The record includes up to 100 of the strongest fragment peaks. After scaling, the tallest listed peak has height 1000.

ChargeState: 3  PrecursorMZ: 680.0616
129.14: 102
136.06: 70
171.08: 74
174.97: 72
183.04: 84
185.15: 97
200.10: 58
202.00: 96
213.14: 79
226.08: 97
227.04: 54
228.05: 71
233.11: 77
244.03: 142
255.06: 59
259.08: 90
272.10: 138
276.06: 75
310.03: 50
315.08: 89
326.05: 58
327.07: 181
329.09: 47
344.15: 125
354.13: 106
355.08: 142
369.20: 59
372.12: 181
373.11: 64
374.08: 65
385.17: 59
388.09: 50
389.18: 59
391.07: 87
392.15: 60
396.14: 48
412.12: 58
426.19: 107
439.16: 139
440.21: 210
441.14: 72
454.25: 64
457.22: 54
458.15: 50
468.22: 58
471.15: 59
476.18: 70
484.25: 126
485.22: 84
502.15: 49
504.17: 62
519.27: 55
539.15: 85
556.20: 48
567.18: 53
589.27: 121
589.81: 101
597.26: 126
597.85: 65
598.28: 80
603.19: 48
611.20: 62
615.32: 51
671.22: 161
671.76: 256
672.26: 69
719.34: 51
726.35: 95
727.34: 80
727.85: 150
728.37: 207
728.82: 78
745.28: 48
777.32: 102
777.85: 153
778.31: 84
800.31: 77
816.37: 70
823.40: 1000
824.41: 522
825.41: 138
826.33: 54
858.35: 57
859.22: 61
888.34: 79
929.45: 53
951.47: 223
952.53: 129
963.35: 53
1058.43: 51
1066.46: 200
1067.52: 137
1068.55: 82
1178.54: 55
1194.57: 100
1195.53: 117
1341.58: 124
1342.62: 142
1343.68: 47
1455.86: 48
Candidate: LGSNLVIFQDKPEIVIPR
Confidence: near certain
Error: +0.3 ppm
Share of listed intensity explained: 45%
Cleavages seen: 15 of 17
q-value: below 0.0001
Species: Trichodesmium erythraeum
Interpreted peaks: 171.08 (b2), 174.97 (y1), 255.06 (y2-NH3), 272.10 (y2), 354.13 (b4-H2O), 355.08 (b4-NH3), 372.12 (b4), 373.11 (b4 iso1), 385.17 (y3), 412.12 (y7 2+), 457.22 (a5), 468.22 (b5-NH3), 476.18 (y8 2+), 484.25 (y4), 567.18 (b6-NH3), 597.26 (y5), 597.85 (y10 2+), 671.76 (y11 2+), 726.35 (y6), 728.37 (y12 2+), 777.32 (y13 2+), 816.37 (a8), 823.40 (y7), 824.41 (y7 iso1), 951.47 (y8), 952.53 (y8 iso1), 1066.46 (y9), 1067.52 (y9 iso1), 1194.57 (y10), 1341.58 (y11)

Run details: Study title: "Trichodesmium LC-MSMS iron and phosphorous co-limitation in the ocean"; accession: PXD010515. Taxon: Trichodesmium erythraeum IMS101. Conditions of this sample: strain: IMS101. The protease here was trypsin. Measured on Orbitrap Fusion. Fragments were measured at unit resolution, so match them within 0.5 m/z.